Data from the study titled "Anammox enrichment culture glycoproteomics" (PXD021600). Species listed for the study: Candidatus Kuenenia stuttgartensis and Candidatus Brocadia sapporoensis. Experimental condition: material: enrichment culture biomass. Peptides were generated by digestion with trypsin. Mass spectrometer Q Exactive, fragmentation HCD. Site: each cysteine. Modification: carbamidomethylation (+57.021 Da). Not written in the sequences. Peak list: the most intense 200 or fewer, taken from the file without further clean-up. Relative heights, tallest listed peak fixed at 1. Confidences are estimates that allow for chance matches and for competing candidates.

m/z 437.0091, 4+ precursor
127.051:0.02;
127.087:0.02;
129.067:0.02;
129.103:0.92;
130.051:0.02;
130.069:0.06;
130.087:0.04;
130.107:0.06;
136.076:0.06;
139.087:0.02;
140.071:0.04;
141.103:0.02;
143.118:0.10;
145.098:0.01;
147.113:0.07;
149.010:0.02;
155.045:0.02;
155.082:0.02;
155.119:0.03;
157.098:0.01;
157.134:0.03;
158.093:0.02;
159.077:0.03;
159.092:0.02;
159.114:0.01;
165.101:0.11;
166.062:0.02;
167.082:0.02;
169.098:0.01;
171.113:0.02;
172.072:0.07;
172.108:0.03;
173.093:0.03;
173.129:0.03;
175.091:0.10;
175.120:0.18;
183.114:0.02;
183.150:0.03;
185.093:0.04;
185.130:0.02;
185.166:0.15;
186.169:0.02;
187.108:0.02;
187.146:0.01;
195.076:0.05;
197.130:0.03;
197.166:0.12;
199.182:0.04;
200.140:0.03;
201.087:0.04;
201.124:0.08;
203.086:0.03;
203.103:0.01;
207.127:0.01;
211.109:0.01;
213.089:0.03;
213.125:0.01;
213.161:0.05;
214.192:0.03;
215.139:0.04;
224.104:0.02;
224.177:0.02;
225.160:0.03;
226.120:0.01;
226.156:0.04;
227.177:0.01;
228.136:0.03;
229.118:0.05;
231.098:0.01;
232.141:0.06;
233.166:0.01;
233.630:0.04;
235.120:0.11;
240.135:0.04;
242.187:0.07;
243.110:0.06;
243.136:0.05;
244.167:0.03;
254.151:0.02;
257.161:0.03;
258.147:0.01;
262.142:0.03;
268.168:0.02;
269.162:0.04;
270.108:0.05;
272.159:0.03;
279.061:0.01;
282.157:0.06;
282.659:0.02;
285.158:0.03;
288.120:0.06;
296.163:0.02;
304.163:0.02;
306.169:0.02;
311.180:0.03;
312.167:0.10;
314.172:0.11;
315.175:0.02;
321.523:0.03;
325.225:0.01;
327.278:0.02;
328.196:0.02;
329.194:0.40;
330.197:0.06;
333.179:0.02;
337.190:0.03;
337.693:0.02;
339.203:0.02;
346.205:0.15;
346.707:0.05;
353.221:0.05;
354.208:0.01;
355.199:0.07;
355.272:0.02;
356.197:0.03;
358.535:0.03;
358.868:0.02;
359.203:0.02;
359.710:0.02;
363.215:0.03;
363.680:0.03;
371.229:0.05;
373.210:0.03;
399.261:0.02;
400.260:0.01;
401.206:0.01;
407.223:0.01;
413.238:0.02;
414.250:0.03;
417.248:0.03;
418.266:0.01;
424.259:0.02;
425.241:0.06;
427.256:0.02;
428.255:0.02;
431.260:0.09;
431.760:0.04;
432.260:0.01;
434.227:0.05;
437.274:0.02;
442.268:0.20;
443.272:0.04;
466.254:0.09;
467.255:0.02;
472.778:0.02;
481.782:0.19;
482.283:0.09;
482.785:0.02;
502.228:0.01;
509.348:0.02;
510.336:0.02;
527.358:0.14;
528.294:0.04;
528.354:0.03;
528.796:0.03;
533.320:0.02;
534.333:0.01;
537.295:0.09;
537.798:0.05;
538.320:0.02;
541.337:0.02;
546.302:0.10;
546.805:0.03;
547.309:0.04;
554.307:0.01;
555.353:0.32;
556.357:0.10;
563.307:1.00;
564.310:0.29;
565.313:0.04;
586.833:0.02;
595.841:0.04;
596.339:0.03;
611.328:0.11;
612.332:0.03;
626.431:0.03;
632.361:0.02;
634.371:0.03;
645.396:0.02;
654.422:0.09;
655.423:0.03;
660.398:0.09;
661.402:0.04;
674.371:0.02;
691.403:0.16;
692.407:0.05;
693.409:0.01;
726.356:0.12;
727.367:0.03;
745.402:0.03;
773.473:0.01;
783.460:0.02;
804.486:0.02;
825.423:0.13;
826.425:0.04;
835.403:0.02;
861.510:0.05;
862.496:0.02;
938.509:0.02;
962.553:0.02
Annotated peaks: 175.120 = y1 +R; 232.141 = y2 +G; 329.194 = y3 +P; 165.101 = y3++; 466.254 = y4 +H; 233.630 = y4++; 563.307 = y5 +P; 282.157 = y5++; 691.403 = y6 +K; 346.205 = y6++; 804.486 = y7 +I; 861.510 = y8 +G; 431.260 = y8++; 962.553 = y9 +T; 481.782 = y9++; 321.523 = y9+++; 546.302 = y10++ +E; 595.841 = y11++ +V; 242.187 = b2 +KL; 371.229 = b3 +E; 442.268 = b4 +A; 555.353 = b5 +I; 654.422 = b6 +V; 783.460 = b7 +E; 158.093 = y1-NH3; 312.167 = y3-NH3; 674.371 = y6-NH3; 472.778 = y9-H2O++; 537.295 = y10-H2O++; 586.833 = y11-H2O++; 224.177 = b2-H2O; 225.160 = b2-NH3; 353.221 = b3-H2O; 354.208 = b3-NH3; 424.259 = b4-H2O; 425.241 = b4-NH3; 213.125 = b4-NH3++; 538.320 = b5-NH3; 214.192 = a2; 527.358 = a5; 626.431 = a6; 127.087 = PG-CO internal; 143.118 = GI-CO internal; 155.082 = PG internal; 157.134 = AI-CO internal; 159.077 = TG internal; 171.113 = GI internal; 173.093 = EA-CO internal; 185.130 = AI internal; 185.166 = IV-CO internal; 201.087 = EA internal; 201.124 = VE-CO internal; 203.103 = ET-CO internal; 207.127 = PH-CO internal; 211.109 = VE-H2O internal; 213.089 = ET-H2O internal; 213.161 = IV internal; 215.139 = LE-CO internal; 226.156 = KP internal; 229.118 = VE internal; 231.098 = ET internal; 235.120 = PH internal; 243.136 = LE internal; 254.151 = TGI-H2O internal; 270.108 = ETG-H2O internal; 272.159 = TGI internal; 288.120 = ETG internal; 296.163 = LEA-H2O internal; 314.172 = LEA internal; 363.215 = KPH internal; 400.260 = TGIK internal; 401.206 = ETGI internal; 427.256 = LEAI internal; 186.169 = IV-CO internal iso1; 282.659 = y5++ iso1; 315.175 = LEA internal iso1; 330.197 = y3 iso1; 346.707 = y6++ iso1; 431.760 = y8++ iso1; 432.260 = y8++ iso2; 443.272 = b4 iso1; 467.255 = y4 iso1; 482.283 = y9++ iso1; 482.785 = y9++ iso2; 537.798 = y10-H2O++ iso1; 546.805 = y10++ iso1; 547.309 = y10++ iso2; 556.357 = b5 iso1; 564.310 = y5 iso1; 565.313 = y5 iso2; 596.339 = y11++ iso1; 655.423 = b6 iso1; 692.407 = y6 iso1; 693.409 = y6 iso2
Possible sequences:
* KLEAIVETGIKPHPGR [confident, 99%]
Calculated mass: 1743.9996 Da
Matched intensity: 61%
Bonds covered: 14 of 15
From protein: Strongly similar to cd1 nitrite reductase NirS (nirS, Q1Q4F5)
Species: Kuenenia stuttgartiensis
Observed mass: 1744.007 Da